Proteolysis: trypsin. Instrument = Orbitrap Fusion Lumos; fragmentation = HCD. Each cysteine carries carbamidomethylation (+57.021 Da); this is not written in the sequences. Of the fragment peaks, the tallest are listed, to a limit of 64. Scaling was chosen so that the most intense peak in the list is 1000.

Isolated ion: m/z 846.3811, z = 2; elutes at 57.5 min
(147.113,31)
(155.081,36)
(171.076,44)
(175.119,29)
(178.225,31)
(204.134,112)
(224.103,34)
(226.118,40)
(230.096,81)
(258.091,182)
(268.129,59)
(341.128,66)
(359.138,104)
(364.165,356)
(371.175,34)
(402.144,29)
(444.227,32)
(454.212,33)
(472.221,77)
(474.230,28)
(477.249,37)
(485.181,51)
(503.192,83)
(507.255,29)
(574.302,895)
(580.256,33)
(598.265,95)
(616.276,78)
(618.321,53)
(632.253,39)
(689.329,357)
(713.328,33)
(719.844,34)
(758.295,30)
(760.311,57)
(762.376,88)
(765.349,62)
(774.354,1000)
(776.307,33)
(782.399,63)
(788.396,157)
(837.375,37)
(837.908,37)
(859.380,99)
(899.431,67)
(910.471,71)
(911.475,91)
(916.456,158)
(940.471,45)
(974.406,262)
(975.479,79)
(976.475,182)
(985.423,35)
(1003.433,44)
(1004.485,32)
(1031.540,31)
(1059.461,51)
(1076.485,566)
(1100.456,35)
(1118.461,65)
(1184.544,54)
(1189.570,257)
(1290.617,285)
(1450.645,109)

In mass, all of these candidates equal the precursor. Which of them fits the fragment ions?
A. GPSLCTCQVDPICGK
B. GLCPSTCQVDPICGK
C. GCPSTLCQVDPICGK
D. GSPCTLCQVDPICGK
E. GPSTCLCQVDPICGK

D

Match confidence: 99%
Ion assignments:
* 147.113 = y1+
* 204.134 = y2+
* 364.165 = y3+
* 477.249 = y4+
* 574.302 = y5+
* 689.329 = y6+
* 788.396 = y7+
* 916.456 = y8+
* 1076.485 = y9+
* 1189.570 = y10+
* 1290.617 = y11+
* 1450.645 = y12+
* 774.354 = y13++
* 402.144 = b4+
* 503.192 = b5+
* 616.276 = b6+
* 776.307 = b7+
* 1003.433 = b9+
* 1118.461 = b10+
* 899.431 = y8-NH3+
* 1059.461 = y9-NH3+
* 765.349 = y13-H2O++
* 224.103 = b3-H2O+
* 485.181 = b5-H2O+
* 598.265 = b6-H2O+
* 758.295 = b7-H2O+
* 985.423 = b9-H2O+
* 1100.456 = b10-H2O+
* 837.375 = precursor-H2O++
* 230.096 = internal PC-CO
* 258.091 = internal PC
* 341.128 = internal PCT-H2O
* 359.138 = internal PCT
* 371.175 = internal PIC
* 472.221 = internal PCTL
* 632.253 = internal PCTLC
* 760.311 = internal PCTLCQ